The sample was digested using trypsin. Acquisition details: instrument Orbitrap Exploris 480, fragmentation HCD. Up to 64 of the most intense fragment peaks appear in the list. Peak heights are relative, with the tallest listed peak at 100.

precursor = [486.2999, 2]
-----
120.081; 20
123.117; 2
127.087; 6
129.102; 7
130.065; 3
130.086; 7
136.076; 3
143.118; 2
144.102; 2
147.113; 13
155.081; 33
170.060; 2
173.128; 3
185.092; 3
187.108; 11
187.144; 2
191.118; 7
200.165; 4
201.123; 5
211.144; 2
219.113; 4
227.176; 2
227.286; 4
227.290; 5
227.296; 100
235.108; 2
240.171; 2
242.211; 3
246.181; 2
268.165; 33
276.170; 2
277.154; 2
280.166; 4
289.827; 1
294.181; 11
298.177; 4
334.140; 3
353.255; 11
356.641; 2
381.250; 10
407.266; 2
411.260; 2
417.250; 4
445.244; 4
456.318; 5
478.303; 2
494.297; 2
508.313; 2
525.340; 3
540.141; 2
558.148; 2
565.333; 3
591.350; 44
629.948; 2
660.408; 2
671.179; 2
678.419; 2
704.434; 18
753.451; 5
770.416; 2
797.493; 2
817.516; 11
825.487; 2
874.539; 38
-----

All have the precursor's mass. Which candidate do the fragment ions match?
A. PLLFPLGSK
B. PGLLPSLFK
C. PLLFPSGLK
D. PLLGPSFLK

Answer: B

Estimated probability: 99%
Annotated peaks: 120.081 is immonium F; 127.087 is a2; 129.102 is y1-18; 130.086 is y1-17; 147.113 is y1; 155.081 is b2; 173.128 is internal-SL-28; 185.092 is internal-PS; 201.123 is internal-SL; 211.144 is internal-LP; 227.176 is internal-LL; 240.171 is a3; 268.165 is b3; 276.170 is y2-18; 277.154 is y2-17; 280.166 is internal-LPS-18; 294.181 is y2; 298.177 is internal-LPS; 353.255 is a4; 381.250 is b4; 407.266 is y3; 411.260 is internal-LLPS; 445.244 is internal-PSLF; 478.303 is b5; 494.297 is y4; 565.333 is b6; 591.350 is y5; 660.408 is b7-18; 678.419 is b7; 704.434 is y6; 797.493 is a8; 817.516 is y7; 825.487 is b8; 874.539 is y8